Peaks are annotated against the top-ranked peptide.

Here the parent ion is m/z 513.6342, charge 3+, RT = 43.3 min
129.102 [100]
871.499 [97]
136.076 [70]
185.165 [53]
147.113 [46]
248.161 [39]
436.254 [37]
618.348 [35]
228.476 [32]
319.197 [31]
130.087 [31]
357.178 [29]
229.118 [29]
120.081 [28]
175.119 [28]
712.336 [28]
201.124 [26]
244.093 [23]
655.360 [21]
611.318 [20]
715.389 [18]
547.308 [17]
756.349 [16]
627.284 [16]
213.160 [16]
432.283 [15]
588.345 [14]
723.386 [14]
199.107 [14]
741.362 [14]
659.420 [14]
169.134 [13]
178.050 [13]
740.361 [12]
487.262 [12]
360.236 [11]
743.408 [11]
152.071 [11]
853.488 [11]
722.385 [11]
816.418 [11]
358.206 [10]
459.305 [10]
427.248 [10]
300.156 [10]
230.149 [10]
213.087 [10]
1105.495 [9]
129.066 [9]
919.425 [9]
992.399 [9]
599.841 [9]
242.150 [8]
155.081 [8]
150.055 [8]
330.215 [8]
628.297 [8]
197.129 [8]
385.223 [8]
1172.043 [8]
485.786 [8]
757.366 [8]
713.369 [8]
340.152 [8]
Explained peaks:
ion	m/z
y1	147.113
y5	659.420
y5^2	330.215
y7	871.499
y7^2	436.254
y8^2	485.786
y10^2	599.841
b2	213.160
y1-18	129.102
y1-17	130.087
y7-18	853.488
y7-18^2	427.248
y11-17^2	655.360
a2	185.165
int. LQD	357.178
Call: VLQDLVPDDRKLK (99%)
Mods: none
Elemental formula: C68H119N19O21
Calculated monoisotopic mass: 1537.8828 Da
Mass error: -1.3 ppm
From protein: Zinc finger protein 512 (ZNF512, Q96ME7)
Position in protein: 367-379
Species: Homo sapiens
Stretches of unproven order: V1-L2, D4-L5, P7-D8, D9-L12

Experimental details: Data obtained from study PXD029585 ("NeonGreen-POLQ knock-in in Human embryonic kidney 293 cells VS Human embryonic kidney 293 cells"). The sample was sourced from Homo sapiens. Protease for the digest: trypsin. Mass spectrometer Orbitrap Exploris 480, fragmentation HCD.